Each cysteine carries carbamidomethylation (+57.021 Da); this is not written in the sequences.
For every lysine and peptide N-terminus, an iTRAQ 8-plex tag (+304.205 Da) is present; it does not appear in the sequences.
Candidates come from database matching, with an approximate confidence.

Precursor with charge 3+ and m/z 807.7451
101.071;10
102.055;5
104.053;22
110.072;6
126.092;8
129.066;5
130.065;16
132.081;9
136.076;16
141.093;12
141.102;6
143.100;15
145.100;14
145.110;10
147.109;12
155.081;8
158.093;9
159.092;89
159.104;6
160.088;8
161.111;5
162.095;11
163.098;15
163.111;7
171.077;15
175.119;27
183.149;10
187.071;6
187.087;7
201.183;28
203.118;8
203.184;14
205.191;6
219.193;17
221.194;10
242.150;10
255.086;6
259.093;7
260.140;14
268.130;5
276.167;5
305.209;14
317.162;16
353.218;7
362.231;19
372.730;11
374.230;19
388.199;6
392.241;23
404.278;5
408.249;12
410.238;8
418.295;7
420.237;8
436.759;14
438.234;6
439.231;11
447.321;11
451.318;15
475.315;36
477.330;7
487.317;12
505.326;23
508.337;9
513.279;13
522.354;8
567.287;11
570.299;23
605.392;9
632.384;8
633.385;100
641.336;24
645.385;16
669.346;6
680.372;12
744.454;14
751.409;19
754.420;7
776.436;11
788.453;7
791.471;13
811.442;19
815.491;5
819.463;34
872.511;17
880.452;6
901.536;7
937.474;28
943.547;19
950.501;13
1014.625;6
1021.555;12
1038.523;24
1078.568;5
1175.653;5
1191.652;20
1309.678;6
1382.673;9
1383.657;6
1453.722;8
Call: SLQWMAGGTFTGEALQYTR
Est. probability: 99%
Other candidates: nothing close
Calculated mass: 2420.2101 Da; Precursor mass error: +1.4 ppm; Intensity explained: 42%; Backbone bonds with an ion: 16 of 18; Taxon: Homo sapiens; Neutral mass: 2420.213 Da; Order taken from the database: G8-F10
Labelled peaks:
m/z 101.071: immonium Q
m/z 102.055: immonium E
m/z 104.053: immonium M
m/z 136.076: immonium Y
m/z 158.093: y1-NH3
m/z 159.092: immonium W
m/z 175.119: y1
m/z 276.167: y2
m/z 392.241: b1
m/z 439.231: y3
m/z 477.330: a2
m/z 487.317: b2-H2O
m/z 505.326: b2
m/z 567.287: y4
m/z 605.392: a3
m/z 633.385: b3
m/z 680.372: y5
m/z 751.409: y6
m/z 791.471: a4
m/z 819.463: b4
m/z 880.452: y7
m/z 937.474: y8
m/z 950.501: b5
m/z 1021.555: b6
m/z 1038.523: y9
m/z 1078.568: b7
m/z 1382.673: y13-H2O
m/z 1383.657: y13-NH3
m/z 1453.722: y14-H2O

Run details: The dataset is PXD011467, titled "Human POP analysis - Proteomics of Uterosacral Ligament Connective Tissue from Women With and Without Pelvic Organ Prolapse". Sample source (organism): Homo sapiens. The peptides come from proteins digested with trypsin. Mass spectrometer used: Q Exactive.